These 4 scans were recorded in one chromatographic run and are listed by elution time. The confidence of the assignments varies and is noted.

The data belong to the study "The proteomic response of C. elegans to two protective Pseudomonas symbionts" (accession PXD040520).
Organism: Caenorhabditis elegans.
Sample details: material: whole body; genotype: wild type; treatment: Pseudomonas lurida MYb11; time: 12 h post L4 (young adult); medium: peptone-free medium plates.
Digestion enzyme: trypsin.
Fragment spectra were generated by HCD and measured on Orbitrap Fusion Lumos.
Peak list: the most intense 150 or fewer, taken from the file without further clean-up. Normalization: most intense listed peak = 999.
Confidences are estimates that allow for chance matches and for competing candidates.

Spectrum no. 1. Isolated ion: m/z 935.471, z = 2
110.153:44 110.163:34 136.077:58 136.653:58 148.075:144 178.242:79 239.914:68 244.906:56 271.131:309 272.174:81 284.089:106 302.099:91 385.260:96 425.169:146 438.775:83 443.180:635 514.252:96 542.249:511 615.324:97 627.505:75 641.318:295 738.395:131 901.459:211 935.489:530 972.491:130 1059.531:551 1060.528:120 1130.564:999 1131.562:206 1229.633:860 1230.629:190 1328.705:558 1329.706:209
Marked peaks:
272.174  y2 +PR
385.260  y3 +L
738.395  y6 +SHE
901.459  y7 +Y
972.491  y8 +A
1059.531  y9 +S
1130.564  y10 +A
1229.633  y11 +V
615.324  y11++
1328.705  y12 +V
271.131  b2 +[+27.9949]-IE
443.180  b4 +GD
542.249  b5 +V
641.318  b6 +V
425.169  b4-H2O
514.252  a5
284.089  internal EGD-H2O
302.099  internal EGD
136.077  Y immonium
1060.528  y9 iso1
1131.562  y10 iso1
1230.629  y11 iso1
1329.706  y12 iso1
Peptide call: [+27.9949]-IEGDVVVASAYSHELPR [85%]

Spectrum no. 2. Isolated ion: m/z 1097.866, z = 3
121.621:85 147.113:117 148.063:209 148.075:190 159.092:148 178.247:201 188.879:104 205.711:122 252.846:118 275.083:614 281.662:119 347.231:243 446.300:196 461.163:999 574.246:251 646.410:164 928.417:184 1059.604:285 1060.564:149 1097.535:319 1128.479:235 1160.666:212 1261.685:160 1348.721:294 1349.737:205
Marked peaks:
147.113  y1 +K
347.231  y3 +TV
446.300  y4 +V
646.410  y6 +TV
1059.604  y10
1160.666  y11 +T
1261.685  y12 +T
1348.721  y13 +S
275.083  b2 +NC[+57.0215]
461.163  b3 +W
574.246  b4 +I
1097.535  parent+++
159.092  W immonium
Peptide call: NC[+57.0215]WIPDPEDGFVAAEIQSTTGEQVTVVTVK isolated at M+1 [85%]

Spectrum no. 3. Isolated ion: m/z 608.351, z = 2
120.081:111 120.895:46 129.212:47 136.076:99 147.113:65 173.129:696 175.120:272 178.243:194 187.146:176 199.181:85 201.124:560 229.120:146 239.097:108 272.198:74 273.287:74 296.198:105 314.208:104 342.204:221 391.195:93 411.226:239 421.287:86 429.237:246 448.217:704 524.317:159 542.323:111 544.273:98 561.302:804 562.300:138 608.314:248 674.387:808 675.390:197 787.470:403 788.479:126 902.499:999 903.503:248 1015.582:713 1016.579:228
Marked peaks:
175.120  y1 +R
391.195  y3 +TD
448.217  y4 +G
561.302  y5 +I
674.387  y6 +L
787.470  y7 +L
902.499  y8 +D
1015.582  y9 +L
201.124  b2 +SL
314.208  b3 +L
429.237  b4 +D
542.323  b5 +L
544.273  y5-NH3
296.198  b3-H2O
411.226  b4-H2O
173.129  a2
229.120  internal LD
342.204  internal LLD
562.300  y5 iso1
675.390  y6 iso1
788.479  y7 iso1
903.503  y8 iso1
1016.579  y9 iso1
Peptide call: SLLDLLIGTDR [99%]

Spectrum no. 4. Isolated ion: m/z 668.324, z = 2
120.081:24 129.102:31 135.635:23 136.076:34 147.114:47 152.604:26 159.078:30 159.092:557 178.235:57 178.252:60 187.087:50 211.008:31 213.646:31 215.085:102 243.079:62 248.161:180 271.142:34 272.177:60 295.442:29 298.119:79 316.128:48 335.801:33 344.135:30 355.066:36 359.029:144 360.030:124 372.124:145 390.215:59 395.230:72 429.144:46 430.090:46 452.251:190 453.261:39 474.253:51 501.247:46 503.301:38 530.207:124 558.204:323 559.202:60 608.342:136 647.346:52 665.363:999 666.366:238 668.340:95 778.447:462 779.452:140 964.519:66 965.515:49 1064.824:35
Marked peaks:
147.114  y1 +K
248.161  y2 +T
395.230  y3 +F
452.251  y4 +G
608.342  y6 +GV
665.363  y7 +G
778.447  y8 +L
964.519  y9 +W
243.079  b2 +C[+39.9949]V
372.124  b3 +E
558.204  b4 +W
129.102  y1-H2O
474.253  y9-NH3++
215.085  a2
530.207  a4
271.142  internal GGVG
298.119  internal EW-H2O
316.128  internal EW
120.081  F immonium
159.092  W immonium
666.366  y7 iso1
779.452  y8 iso1
965.515  y9 iso1
Peptide call: C[+39.9949]VEWLGGVGFTK [75%]